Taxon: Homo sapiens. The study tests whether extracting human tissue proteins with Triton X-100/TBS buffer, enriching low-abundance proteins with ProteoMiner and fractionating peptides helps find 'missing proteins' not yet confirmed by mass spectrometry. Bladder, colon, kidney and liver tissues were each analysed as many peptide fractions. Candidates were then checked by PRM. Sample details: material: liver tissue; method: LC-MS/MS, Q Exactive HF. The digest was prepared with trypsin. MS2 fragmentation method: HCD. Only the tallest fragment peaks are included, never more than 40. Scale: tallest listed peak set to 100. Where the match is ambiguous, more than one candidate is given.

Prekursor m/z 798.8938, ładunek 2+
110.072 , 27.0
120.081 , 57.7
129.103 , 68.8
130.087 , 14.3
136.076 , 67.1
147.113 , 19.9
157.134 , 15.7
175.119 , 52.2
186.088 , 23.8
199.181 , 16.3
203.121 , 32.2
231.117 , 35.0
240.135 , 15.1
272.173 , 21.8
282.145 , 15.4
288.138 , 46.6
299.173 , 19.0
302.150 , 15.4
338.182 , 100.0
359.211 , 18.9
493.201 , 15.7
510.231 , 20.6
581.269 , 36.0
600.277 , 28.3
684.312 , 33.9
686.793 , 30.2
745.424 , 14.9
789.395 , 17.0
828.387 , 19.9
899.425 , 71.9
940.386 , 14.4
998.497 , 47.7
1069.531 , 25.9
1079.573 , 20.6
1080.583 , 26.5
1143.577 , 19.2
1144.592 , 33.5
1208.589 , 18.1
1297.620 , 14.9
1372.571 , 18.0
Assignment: QGLNNAVALDFDYR selected as M+1
Reliability: 90%
Molecular formula: C70H106N20O23
Intensity explained: 53%
Bonds covered: 10 of 13
Source protein: Prolow-density lipoprotein receptor-related protein 1 (LRP1, Q07954)
Position in protein: 3054-3067
Species: Homo sapiens
Order not shown by the fragments: Q1-G2, L9-D10
Marked peaks:
  120.08 imm F
  136.08 imm Y
  175.12 y1
  186.09 b2
  282.15 b3-NH3
  299.17 b3
  338.18 y2
  510.23 b5-NH3
  581.27 b6-NH3
  600.28 y4
  789.40 prec-H2O²⁺
  828.39 y6
  899.43 y7
  998.50 y8
  1069.53 y9
  1143.58 b11
  1297.62 y11